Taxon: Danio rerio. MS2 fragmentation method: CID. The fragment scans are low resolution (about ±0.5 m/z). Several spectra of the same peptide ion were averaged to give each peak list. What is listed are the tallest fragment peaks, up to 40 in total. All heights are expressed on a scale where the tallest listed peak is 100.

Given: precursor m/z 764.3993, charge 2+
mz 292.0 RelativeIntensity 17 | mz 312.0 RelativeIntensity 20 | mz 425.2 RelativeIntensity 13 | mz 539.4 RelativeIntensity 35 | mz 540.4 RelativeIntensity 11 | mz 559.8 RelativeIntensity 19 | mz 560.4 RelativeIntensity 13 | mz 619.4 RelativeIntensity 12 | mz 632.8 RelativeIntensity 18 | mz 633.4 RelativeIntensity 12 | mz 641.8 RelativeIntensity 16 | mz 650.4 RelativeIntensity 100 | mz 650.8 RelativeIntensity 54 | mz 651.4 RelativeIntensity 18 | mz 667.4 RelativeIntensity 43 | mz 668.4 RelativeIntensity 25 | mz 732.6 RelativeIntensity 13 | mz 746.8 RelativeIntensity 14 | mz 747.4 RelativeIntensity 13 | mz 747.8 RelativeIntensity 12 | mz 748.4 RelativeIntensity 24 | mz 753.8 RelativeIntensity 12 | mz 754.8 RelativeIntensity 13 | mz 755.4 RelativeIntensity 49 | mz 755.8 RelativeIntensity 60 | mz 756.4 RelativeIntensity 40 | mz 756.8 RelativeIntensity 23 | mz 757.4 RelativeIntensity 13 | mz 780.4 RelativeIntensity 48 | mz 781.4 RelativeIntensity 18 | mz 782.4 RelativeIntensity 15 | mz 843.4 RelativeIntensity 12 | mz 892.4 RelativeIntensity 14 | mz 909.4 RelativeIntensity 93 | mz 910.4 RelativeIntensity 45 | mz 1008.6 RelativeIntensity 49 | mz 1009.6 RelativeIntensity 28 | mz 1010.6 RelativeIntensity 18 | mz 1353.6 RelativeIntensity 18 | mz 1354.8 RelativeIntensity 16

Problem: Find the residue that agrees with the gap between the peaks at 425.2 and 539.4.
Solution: They sit 114.2 apart, and that matches asparagine (N) (residue mass 114.0).

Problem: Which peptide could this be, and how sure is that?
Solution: LDYQVELQNLHR (confidence 99%)

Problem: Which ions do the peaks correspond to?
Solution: 650.4 [y10^2]; 909.4 [y7]; 755.8 [precursor-18^2]; 1008.6 [y8]; 780.4 [y6]; 910.4 [y7+i]; 667.4 [y5]; 539.4 [y4]; 1009.6 [y8+i]; 748.4 [b6]; 312.0 [y2]; 781.4 [y6+i]; 1353.6 [b11]; 892.4 [y7-17]; 425.2 [y3]; 843.4 [b7-18]; 619.4 [b5]; 540.4 [y4+i]

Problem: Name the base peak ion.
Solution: Peak at m/z 650.4, assigned y10^2: the last 10 residues (YQVELQNLHR), charge 2+.

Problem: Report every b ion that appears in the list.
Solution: b5, b6 and b11.

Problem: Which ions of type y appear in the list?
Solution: y2, y3, y4, y5, y6, y7, y8 and y10.